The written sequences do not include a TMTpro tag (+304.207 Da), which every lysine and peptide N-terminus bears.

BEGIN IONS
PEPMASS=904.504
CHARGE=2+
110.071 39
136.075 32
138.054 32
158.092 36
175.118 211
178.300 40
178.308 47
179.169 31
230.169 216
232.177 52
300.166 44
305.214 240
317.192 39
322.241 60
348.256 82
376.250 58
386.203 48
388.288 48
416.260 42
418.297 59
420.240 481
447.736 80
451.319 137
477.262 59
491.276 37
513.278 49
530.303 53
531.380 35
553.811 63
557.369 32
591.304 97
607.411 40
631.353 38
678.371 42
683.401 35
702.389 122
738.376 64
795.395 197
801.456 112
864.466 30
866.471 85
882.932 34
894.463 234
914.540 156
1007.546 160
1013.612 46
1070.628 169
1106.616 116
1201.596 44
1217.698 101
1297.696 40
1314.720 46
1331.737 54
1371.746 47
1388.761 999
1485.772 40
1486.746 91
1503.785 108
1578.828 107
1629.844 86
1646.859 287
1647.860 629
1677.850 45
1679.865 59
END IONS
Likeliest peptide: N(+0.98)GNFGVLVATNVAAR
Chance of being right: 0.99
Also possible: none
Mods: deamidation on N1
Formula: C73[13C]7H131N21[15N]2O24
Backbone bonds with an ion: 13 of 14
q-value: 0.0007
Taxon: Mus musculus
Measured neutral mass: 1806.993 Da
Order not shown by the fragments: none
Fragment matches: y14 1388.76 | b1 420.24 | cleaved tag 305.21 | b6 894.46 | y1 175.12 | b5 795.40 | y11 1070.63 | b7 1007.55 | y9 914.54 | y7 702.39 | b8 1106.62 | y8 801.46 | y12 1217.70 | b3 591.30 | a6 866.47 | b4 738.38 | b2 477.26 | y13 1331.74 | y5 530.30 | y5-NH3 513.28 | internal-VATN 386.20 | y14-NH3 1371.75 | y13-NH3 1314.72 | y10 1013.61 | y3-NH3 300.17 | y4 416.26 | y3 317.19 | y6 631.35 | y1-NH3 158.09

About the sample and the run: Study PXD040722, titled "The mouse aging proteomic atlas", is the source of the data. The biological source of the sample is Mus musculus. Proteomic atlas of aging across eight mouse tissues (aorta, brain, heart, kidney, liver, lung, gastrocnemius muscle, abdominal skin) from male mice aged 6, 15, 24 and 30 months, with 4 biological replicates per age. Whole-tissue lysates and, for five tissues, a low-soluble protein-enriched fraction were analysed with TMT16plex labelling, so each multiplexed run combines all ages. The digestion used trypsin. Data acquired on Orbitrap Fusion Lumos.